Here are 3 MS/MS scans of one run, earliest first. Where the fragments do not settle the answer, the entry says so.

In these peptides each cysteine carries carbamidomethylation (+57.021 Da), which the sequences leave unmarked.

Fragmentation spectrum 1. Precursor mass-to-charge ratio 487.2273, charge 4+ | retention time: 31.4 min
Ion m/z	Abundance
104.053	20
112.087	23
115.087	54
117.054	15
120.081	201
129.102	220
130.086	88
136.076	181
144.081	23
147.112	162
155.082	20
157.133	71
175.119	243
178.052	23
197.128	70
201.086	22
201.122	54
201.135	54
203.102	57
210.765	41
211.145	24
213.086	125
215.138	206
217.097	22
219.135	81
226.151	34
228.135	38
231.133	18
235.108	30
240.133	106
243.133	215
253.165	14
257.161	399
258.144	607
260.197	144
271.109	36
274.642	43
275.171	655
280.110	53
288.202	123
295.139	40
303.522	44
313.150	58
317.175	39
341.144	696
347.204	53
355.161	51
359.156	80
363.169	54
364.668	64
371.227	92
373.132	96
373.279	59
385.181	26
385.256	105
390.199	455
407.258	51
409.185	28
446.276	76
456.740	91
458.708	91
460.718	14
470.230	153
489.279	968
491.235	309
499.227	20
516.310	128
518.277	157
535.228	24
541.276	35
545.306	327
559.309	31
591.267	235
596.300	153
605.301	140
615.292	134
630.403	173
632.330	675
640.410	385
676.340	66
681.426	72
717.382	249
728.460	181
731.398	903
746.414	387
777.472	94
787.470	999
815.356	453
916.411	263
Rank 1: SKGFGFVCFTSHDEATR
Reliability: 70%
Fragment annotation: 815.356 y7, 916.411 y8, 175.119 y1, 591.267 y5, 120.081 imm(F), 458.708 y8 2+, 364.668 y6 2+, 347.204 y3, 355.161 y9 3+, 112.087 imm(R-NH3)

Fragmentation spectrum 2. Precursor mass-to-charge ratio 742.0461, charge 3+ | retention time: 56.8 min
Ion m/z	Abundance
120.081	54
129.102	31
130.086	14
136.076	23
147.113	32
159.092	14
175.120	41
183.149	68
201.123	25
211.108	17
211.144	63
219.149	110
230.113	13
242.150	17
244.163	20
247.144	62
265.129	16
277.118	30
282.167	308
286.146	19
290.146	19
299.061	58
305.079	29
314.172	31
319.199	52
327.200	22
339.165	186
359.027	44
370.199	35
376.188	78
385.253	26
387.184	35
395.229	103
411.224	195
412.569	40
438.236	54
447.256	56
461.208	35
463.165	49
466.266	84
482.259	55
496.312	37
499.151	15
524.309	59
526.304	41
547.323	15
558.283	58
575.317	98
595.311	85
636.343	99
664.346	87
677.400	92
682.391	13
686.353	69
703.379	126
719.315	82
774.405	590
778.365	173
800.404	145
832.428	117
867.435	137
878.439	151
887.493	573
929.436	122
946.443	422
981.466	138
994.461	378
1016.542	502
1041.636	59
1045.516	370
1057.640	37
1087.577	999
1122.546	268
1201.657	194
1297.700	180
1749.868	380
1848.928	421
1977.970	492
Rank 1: VFEVSLADLQKNEDDAFRK
Reliability: 90%
Fragment annotation: 1977.970 y17, 1848.928 y16, 1749.868 y15, 994.461 y8, 1122.546 y9, 219.149 a2, 636.343 y5, 664.346 b12-NH3 2+, 376.188 b3, 247.144 b2, 120.081 imm(F), 387.184 int(SLAD), 147.113 y1, 129.102 y1-H2O, 130.086 y1-NH3

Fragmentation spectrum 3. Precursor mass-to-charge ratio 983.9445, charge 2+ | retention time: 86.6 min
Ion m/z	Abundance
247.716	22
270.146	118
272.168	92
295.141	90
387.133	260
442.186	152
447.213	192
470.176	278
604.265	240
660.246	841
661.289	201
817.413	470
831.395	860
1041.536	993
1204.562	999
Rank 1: [Gln->pyro-Glu]-QAGM[Oxidation]TQFGSGWAWLNADK
Reliability: 60%
Fragment annotation: 1204.562 y11, 817.413 y7, 470.176 b5-H2O, 387.133 b4, 447.213 y4

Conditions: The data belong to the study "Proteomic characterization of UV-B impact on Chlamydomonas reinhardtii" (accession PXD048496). Organism(s): Chlamydomonas reinhardtii. The sample: material: cells, membrane-enriched pellet; treatment: control (UV-B blocked); time: 16 h; medium: High Salt Medium. Enzyme used for proteolysis: trypsin. MS/MS acquired on Q Exactive HF.